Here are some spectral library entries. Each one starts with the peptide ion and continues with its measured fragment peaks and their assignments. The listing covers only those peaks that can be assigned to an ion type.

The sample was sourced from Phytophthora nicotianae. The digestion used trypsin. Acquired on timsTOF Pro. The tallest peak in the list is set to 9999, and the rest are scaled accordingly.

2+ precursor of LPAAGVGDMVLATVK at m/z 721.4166
282.186 (108) (b3)
347.232 (323) (y3)
418.274 (297) (y4)
509.310 (412) (b6)
531.357 (356) (y5)
681.366 (131) (b8)
761.454 (371) (y7)
876.504 (214) (y8)
911.455 (733) (b10)
933.512 (1511) (y9)
1032.581 (447) (y10)
1089.599 (1133) (y11)
1160.635 (1334) (y12)
1231.681 (875) (y13)
1310.707 (281) (y14-H2O)
1328.728 (5629) (y14)
1441.813 (9999) (p)
Conf.: high, 99%

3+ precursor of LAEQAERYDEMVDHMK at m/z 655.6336
314.177 (120) (b3)
415.214 (216) (y3)
513.272 (124) (b5)
529.744 (128) (b9-H2O 2+)
594.266 (135) (b10-H2O 2+)
629.311 (355) (y5)
649.632 (115) (p-H2O 3+)
662.292 (154) (y10 2+)
762.339 (715) (y12 2+)
881.893 (167) (y14-H2O 2+)
917.906 (250) (y15-NH3 2+)
961.491 (102) (b8)
1452.626 (465) (y11)
1651.721 (958) (y13)
1780.775 (1431) (y14)
1851.808 (1516) (y15)
1964.897 (9999) (p)
Conf.: high, 99%

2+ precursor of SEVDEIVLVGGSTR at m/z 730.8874
217.084 (239) (b2)
316.153 (234) (b3)
358.163 (759) (internal DEI)
363.200 (316) (y3)
413.169 (206) (b4-H2O)
420.222 (1052) (y4)
457.229 (631) (internal VDEI)
459.231 (202) (y5-H2O)
477.245 (7050) (y5)
532.227 (478) (a5)
542.208 (621) (b5-H2O)
560.224 (3725) (b5)
576.312 (5039) (y6)
645.312 (1443) (a6)
655.294 (1546) (b6-H2O)
671.387 (239) (y7-H2O)
673.310 (4277) (b6)
689.397 (8485) (y7)
744.381 (691) (a7)
754.364 (992) (b7-H2O)
770.452 (294) (y8-H2O)
772.374 (4648) (b7)
788.465 (9999) (y8)
857.461 (261) (a8)
867.457 (735) (b8-H2O)
885.457 (3322) (b8)
901.551 (3581) (y9)
966.515 (413) (b9-H2O)
984.532 (2313) (b9)
1030.596 (1413) (y10)
1041.553 (706) (b10)
1127.623 (230) (y11-H2O)
1145.620 (3708) (y11)
1244.683 (1043) (y12)
1460.760 (2873) (p)
Conf.: high, 98%